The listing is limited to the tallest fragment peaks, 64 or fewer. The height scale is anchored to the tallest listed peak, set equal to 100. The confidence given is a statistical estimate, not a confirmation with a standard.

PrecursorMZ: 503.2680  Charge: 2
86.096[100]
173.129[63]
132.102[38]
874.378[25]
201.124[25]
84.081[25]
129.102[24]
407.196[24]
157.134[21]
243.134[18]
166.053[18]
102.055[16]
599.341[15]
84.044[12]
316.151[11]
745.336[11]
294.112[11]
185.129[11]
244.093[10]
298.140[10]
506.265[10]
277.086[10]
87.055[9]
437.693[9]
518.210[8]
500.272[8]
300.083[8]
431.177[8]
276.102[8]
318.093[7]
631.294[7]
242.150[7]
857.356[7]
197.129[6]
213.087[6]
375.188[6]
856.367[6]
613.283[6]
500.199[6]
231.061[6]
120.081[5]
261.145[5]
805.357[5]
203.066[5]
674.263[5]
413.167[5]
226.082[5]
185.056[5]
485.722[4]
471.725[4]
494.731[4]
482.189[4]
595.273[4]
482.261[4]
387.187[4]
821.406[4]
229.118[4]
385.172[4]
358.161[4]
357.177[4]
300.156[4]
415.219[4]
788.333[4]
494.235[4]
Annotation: 86.096 is L/I immonium | 407.196 is y3 | 157.134 is a2 | 166.053 is y1 | 102.055 is y1-CH4SO | 599.341 is b6 | 84.044 is Q-NH3 immonium | 316.151 is internal LDS | 294.112 is y2 | 185.129 is b2 | 298.140 is internal LDS-H2O | 506.265 is y4 | 277.086 is y2-NH3 | 500.272 is b5 | 276.102 is y2-H2O | 482.261 is b5-H2O | 387.187 is b4 | 821.406 is y7 | 300.156 is b3 | 415.219 is internal DSLV
Ranked matches:
* ALDSLVLQM(+15.99) (confidence 99%)
Modifications: oxidation on M9
Molecular formula: C43H76N10O15S
Calculated mass: 1004.5212 Da
Intensity explained: 41%
Bonds covered: 7 of 8
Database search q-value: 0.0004
Protein match: Probable ATP-dependent RNA helicase DHX34 (DHX34, Q14147)
Protein's organism: Homo sapiens
Precursor neutral mass: 1004.521 Da

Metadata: The sample was obtained from Homo sapiens. Conditions of this sample: run type: fraction series; strain: SK-N-MC expressing HLA-A*02:01; material: cells; health: Ewing sarcoma; treatment: interferon gamma; dose: 100 IU/mL; time: 24 h; extract: HLA class I peptides (bb7.2 immunoprecipitation); fraction: 10. The peptides went into the measurement without being digested by a protease. Spectra were acquired by HCD fragmentation; the instrument was Orbitrap Fusion.